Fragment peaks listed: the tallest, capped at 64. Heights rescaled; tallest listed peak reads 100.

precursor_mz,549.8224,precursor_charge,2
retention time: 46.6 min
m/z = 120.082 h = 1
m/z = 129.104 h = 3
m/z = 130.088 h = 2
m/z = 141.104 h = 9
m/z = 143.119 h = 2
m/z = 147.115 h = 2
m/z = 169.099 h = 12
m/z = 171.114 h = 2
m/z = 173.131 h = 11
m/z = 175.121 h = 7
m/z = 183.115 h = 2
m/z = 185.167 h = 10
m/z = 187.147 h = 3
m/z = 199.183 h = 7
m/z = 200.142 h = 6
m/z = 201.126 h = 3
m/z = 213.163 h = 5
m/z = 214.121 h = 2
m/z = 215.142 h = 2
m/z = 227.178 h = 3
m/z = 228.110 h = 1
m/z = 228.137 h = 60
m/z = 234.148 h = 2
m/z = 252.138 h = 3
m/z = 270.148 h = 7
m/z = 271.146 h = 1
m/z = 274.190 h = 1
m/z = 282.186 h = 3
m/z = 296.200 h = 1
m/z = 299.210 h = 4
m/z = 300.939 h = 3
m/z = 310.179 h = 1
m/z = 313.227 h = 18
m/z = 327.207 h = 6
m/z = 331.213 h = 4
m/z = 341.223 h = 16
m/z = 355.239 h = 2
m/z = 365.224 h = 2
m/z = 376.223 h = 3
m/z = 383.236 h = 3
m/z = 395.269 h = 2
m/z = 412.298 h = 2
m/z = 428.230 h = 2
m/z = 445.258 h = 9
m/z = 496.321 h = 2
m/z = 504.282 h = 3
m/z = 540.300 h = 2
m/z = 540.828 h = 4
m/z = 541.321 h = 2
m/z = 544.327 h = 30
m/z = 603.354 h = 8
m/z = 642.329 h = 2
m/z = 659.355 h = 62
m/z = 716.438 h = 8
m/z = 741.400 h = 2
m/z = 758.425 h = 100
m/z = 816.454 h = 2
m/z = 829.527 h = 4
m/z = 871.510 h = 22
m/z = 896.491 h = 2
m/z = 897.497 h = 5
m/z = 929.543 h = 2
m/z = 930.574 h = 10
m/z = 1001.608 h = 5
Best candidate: GGLIVDVNGVR
Posterior probability: 99%
Modifications: none | Chemical formula: C47H83N15O15 | Bonds covered: 8 of 10 | Organism: Leuconostoc gelidum | Observed mass: 1097.630 Da | Stretches of unproven order: G1-L3
Assignments: [(175.121, "y1+"), (274.190, "y2+"), (331.213, "y3+"), (445.258, "y4+"), (544.327, "y5+"), (659.355, "y6+"), (758.425, "y7+"), (871.510, "y8+"), (228.137, "b3+"), (341.223, "b4+"), (428.230, "y4-NH3+"), (642.329, "y6-NH3+"), (741.400, "y7-NH3+"), (200.142, "a3+"), (313.227, "a4+"), (143.119, "internal-GL-CO"), (171.114, "internal-GL"), (185.167, "internal-IV-CO"), (199.183, "internal-LI-CO"), (213.163, "internal-IV"), (214.121, "internal-VN"), (227.178, "internal-LI"), (271.146, "internal-VNG")]

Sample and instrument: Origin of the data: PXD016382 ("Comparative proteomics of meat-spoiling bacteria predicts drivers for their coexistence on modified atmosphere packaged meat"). The sample: material: bacterial cells; medium: meat simulation medium; time: exponential growth phase. The digestion used trypsin. MS instrument: Q Exactive HF-X | fragmentation: HCD.